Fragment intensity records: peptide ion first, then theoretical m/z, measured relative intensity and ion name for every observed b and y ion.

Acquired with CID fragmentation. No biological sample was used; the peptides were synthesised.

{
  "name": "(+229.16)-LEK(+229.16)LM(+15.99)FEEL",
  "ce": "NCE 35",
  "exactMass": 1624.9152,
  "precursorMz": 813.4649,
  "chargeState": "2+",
  "productMz": [343.2543,471.8231,472.2969,537.2555,545.3408,618.8749,642.3414,683.3962,747.9175,797.3749,829.5547,942.6389,1089.6742,1154.6328,1236.7427,1283.6754],
  "int": [7.0,17.4,22.1,2.3,24.4,18.6,1.2,82.6,100.0,1.2,7.0,10.5,3.5,9.3,2.3,9.3],
  "assignment": ["b(1)","b(4)++","b(2)","y(4)","b(5)++","b(6)++","y(8)++","b(7)++","b(8)++","y(6)","b(3)","b(4)","b(5)","y(7)","b(6)","y(8)"]
}

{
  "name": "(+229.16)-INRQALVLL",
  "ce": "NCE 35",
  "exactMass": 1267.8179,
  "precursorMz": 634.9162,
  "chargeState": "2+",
  "productMz": [245.1860,343.2543,371.2321,406.7506,457.2972,463.2927,512.8269,569.3689,613.3983,812.4940,925.5781,926.5782,1024.6465,1137.7306],
  "int": [3.0,2.0,2.0,9.0,1.0,39.0,66.0,100.0,3.0,3.0,10.0,8.0,15.0,1.0],
  "assignment": ["y(2)","b(1)","b(4)++","b(5)++","b(2)","b(6)++","b(7)++","b(8)++","b(3)","b(5)","b(6)","y(8)","b(7)","b(8)"]
}

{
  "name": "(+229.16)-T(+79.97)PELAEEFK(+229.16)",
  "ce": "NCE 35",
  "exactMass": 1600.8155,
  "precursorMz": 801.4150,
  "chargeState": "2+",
  "productMz": [376.2757,411.1842,426.7369,523.3442,596.3266,637.2796,652.3867,750.3636,781.4293,852.4664,965.5505,1079.4860,1191.6459],
  "int": [12.1,33.3,3.0,9.1,3.0,6.1,9.1,12.1,9.1,12.1,9.1,3.0,100.0],
  "assignment": ["y(1)","b(1)","y(5)++","y(2)","y(8)++","b(3)","y(3)","b(4)","y(4)","y(5)","y(6)","b(7)","y(8)"]
}

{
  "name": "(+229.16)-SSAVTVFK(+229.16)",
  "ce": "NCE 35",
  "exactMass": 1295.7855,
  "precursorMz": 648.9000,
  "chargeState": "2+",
  "productMz": [317.2022,376.2757,404.2343,447.2865,475.2714,523.3442,574.3398,622.4125,675.3875,723.4603,774.4559,822.5287,893.5658,921.5243,980.5978],
  "int": [18.0,64.0,22.0,14.0,66.0,100.0,72.0,37.0,48.0,97.0,41.0,41.0,23.0,28.0,28.0],
  "assignment": ["b(1)","y(1)","b(2)","y(6)++","b(3)","y(2)","b(4)","y(3)","b(5)","y(4)","b(6)","y(5)","y(6)","b(7)","y(7)"]
}

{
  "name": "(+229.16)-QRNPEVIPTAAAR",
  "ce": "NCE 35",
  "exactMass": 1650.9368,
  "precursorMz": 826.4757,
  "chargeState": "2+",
  "productMz": [317.1932,350.2110,358.2288,388.2303,464.2665,477.2719,489.2780,512.7929,514.3299,533.8140,569.8144,582.3403,586.3307,628.3728,632.8642,647.8649,668.3828,699.4148,703.9013,725.4256,739.4199,798.4832,854.4682,927.5258,953.5366,1024.5786,1066.6206,1138.6215,1163.6735,1264.7211,1294.7227,1335.7582,1406.7953,1477.8324],
  "int": [3.8,3.8,15.0,3.8,1.2,8.8,1.2,2.5,20.0,23.8,20.0,5.0,43.8,45.0,13.7,17.5,28.8,13.7,48.8,10.0,31.2,51.3,37.5,3.8,17.5,100.0,67.5,61.2,1.2,3.8,11.2,6.2,7.5,50.0],
  "assignment": ["y(3)","y(7)++","b(1)","y(4)","y(9)++","b(6)++","y(5)","y(10)++","b(2)","b(7)++","y(11)++","b(8)++","y(6)","b(3)","b(9)++","y(12)++","b(10)++","y(7)","b(11)++","b(4)","b(12)++","y(8)","b(5)","y(9)","b(6)","y(10)","b(7)","y(11)","b(8)","b(9)","y(12)","b(10)","b(11)","b(12)"]
}

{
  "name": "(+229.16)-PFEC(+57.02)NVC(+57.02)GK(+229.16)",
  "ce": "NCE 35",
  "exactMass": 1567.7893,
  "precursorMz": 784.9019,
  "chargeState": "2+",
  "productMz": [376.2757,433.2972,474.2914,593.3278,603.3340,621.7941,692.3962,763.3646,806.4392,877.4075,966.4698,976.4760,1095.5125,1136.5066,1193.5281,1242.5808],
  "int": [27.0,33.0,25.0,93.0,96.0,4.0,38.0,79.0,31.0,43.0,100.0,60.0,38.0,22.0,19.0,17.0],
  "assignment": ["y(1)","y(2)","b(2)","y(3)","b(3)","y(8)++","y(4)","b(4)","y(5)","b(5)","y(6)","b(6)","y(7)","b(7)","b(8)","y(8)"]
}

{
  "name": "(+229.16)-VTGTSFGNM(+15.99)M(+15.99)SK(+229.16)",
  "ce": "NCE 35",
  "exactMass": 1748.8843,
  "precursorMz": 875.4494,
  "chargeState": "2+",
  "productMz": [329.2386,588.3555,675.3875,822.4559,928.4429,1421.6603],
  "int": [100.0,100.0,100.0,100.0,50.0,50.0],
  "assignment": ["b(1)","b(4)","b(5)","b(6)","y(6)","y(11)"]
}

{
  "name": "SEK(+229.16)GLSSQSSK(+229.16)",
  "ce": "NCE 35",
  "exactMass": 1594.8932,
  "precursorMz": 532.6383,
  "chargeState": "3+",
  "productMz": [188.6415,217.0819,232.1575,275.6735,316.1843,339.7028,372.7263,376.2757,383.2188,416.2423,426.7349,459.7583,463.3078,483.2769,511.7876,523.7876,550.3398,567.3036,574.3398,610.8196,631.3613,678.3984,690.4166,744.4453,754.9379,765.4304,831.4774,852.4624,918.5094],
  "int": [1.0,3.0,4.0,1.0,1.0,8.0,8.0,25.0,18.0,10.0,6.0,17.0,40.0,9.0,100.0,55.0,64.0,17.0,6.0,7.0,10.0,14.0,6.0,22.0,1.0,10.0,12.0,8.0,4.0],
  "assignment": ["y(1)++","b(2)","y(2)++","y(3)++","b(4)++","y(4)++","b(5)++","y(1)","y(5)++","b(6)++","y(6)++","b(7)++","y(2)","y(7)++","y(8)++","b(8)++","y(3)","b(9)++","b(3)","b(10)++","b(4)","y(4)","y(9)++","b(5)","y(10)++","y(5)","b(6)","y(6)","b(7)"]
}

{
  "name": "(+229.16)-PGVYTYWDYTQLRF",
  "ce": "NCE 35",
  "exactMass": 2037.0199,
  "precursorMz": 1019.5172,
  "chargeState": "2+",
  "productMz": [384.2444,435.2714,471.7376,483.3128,563.3300,646.3762,664.3777,696.8328,747.4238,778.3644,827.4410,910.4872,936.9777,942.4680,1096.5665,1128.5472,1211.5934,1291.6106,1374.6567,1392.6583,1475.7045,1555.7216,1603.7631,1654.7900,1711.8115,1716.8470],
  "int": [7.0,2.0,1.0,17.0,2.0,17.0,4.0,4.0,13.0,2.0,100.0,20.0,38.0,9.0,10.0,10.0,88.0,11.0,8.0,17.0,5.0,22.0,3.0,2.0,3.0,2.0],
  "assignment": ["b(2)","y(3)","y(7)++","b(3)","y(4)","b(4)","y(5)","y(10)++","b(5)","y(11)++","y(6)","b(6)","b(13)++","y(7)","b(7)","y(8)","b(8)","y(9)","b(9)","y(10)","b(10)","y(11)","b(11)","y(12)","y(13)","b(12)"]
}

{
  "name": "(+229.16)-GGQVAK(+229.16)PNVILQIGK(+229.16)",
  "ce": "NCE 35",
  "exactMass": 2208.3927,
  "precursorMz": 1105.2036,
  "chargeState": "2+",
  "productMz": [376.2757,433.2972,472.2717,546.3813,571.3401,605.8896,642.3773,655.4033,674.4398,711.9453,768.4873,784.5186,787.5239,820.0372,832.5166,869.5714,889.0587,900.6080,917.5694,933.6006,962.1114,999.6351,1096.6879,1113.7194,1210.7721,1309.7992,1422.8833,1535.9674,1568.0300,1639.0671,1664.0260,1738.1355,1777.1100,1834.1315],
  "int": [5.0,18.0,10.0,10.0,11.0,2.0,13.0,6.0,11.0,9.0,10.0,6.0,22.0,7.0,31.0,6.0,14.0,15.0,4.0,1.0,4.0,92.0,9.0,3.0,100.0,10.0,18.0,16.0,13.0,12.0,15.0,3.0,17.0,4.0],
  "assignment": ["y(1)","y(2)","b(3)","y(3)","b(4)","y(9)++","b(5)","b(9)++","y(4)","b(10)++","b(11)++","y(10)++","y(5)","y(11)++","b(12)++","y(12)++","b(13)++","y(6)","b(14)++","y(13)++","y(14)++","b(6)","b(7)","y(8)","y(9)","b(9)","b(10)","b(11)","y(10)","y(11)","b(12)","y(12)","b(13)","b(14)"]
}

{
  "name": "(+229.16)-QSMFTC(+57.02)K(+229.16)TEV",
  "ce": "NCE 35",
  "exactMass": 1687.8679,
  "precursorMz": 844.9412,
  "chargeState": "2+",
  "productMz": [247.1288,358.2288,445.2608,483.7600,557.2942,576.3013,666.3305,671.3566,705.4344,721.8804,723.3697,786.4017,824.4174,865.4651,966.5128,984.4481,1113.5812,1244.6217,1331.6537,1442.7537],
  "int": [1.0,16.0,10.0,2.0,3.0,17.0,1.0,38.0,8.0,28.0,22.0,100.0,12.0,12.0,19.0,3.0,18.0,13.0,32.0,3.0],
  "assignment": ["y(2)","b(1)","b(2)","y(6)++","y(7)++","b(3)","y(9)++","b(7)++","y(4)","b(8)++","b(4)","b(9)++","b(5)","y(5)","y(6)","b(6)","y(7)","y(8)","y(9)","b(8)"]
}

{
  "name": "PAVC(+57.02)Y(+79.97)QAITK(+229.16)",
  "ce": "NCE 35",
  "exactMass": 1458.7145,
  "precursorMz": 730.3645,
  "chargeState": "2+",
  "productMz": [268.1656,376.2757,428.1962,477.3234,516.7701,590.4075,596.7854,646.3196,661.4446,671.2259,681.8381,789.5032,799.2844,870.3216,983.4056,1032.5328,1084.4534,1192.5635,1291.6318],
  "int": [4.0,41.0,5.0,82.0,2.0,44.0,7.0,13.0,32.0,14.0,100.0,21.0,12.0,22.0,31.0,14.0,8.0,16.0,2.0],
  "assignment": ["b(3)","y(1)","b(4)","y(2)","y(6)++","y(3)","y(7)++","y(8)++","y(4)","b(5)","y(9)++","y(5)","b(6)","b(7)","b(8)","y(6)","b(9)","y(7)","y(8)"]
}

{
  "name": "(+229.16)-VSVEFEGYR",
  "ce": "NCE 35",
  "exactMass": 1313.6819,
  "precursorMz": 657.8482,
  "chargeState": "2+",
  "productMz": [329.2386,338.1823,395.2037,416.2707,515.3391,524.2463,644.3817,671.3148,791.4501,800.3574,899.4258,920.4927,977.5141,986.4578,1140.5775],
  "int": [22.0,2.0,82.0,25.0,25.0,5.0,65.0,49.0,26.0,28.0,18.0,100.0,35.0,62.0,25.0],
  "assignment": ["b(1)","y(2)","y(3)","b(2)","b(3)","y(4)","b(4)","y(5)","b(5)","y(6)","y(7)","b(6)","b(7)","y(8)","b(8)"]
}